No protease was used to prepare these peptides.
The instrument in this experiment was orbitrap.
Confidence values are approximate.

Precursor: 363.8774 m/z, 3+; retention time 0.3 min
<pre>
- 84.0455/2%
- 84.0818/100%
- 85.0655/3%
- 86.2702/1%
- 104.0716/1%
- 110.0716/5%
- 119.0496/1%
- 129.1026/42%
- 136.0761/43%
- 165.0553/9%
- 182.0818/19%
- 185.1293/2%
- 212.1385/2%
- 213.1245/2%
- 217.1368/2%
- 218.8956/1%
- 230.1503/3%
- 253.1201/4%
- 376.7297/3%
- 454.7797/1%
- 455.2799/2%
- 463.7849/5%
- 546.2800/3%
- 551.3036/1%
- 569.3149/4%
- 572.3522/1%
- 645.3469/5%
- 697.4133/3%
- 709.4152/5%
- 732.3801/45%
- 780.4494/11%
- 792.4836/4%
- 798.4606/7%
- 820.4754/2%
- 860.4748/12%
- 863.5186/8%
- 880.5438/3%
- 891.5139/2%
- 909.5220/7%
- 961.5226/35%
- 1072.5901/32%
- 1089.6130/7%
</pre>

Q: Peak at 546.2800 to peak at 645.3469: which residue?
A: Gap of 99.0669 observed, consistent with residue mass 99.0684 for valine (V).

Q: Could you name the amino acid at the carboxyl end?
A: That is tyrosine (Y).

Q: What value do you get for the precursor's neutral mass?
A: 1088.610 Da. Working: subtract the proton mass 1.00728 from the m/z, then multiply by 3.

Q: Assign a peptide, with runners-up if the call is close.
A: KTKSVRHAY (high)

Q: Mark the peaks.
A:
imm. K-NH3 84.0818
imm. H 110.0716
imm. Y 136.0761
y1 182.0818
b2-H2O 212.1385
b2-NH3 213.1245
b2 230.1503
y2 253.1201
b8++ 454.7797
y4 546.2800
y5 645.3469
y6 732.3801
b7-NH3 820.4754
y7 860.4748
b8-NH3 891.5139
y8 961.5226
parent 1089.6130

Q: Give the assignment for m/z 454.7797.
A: m/z 454.7797, ion b8++, the first 8 residues (KTKSVRHA), charge 2+.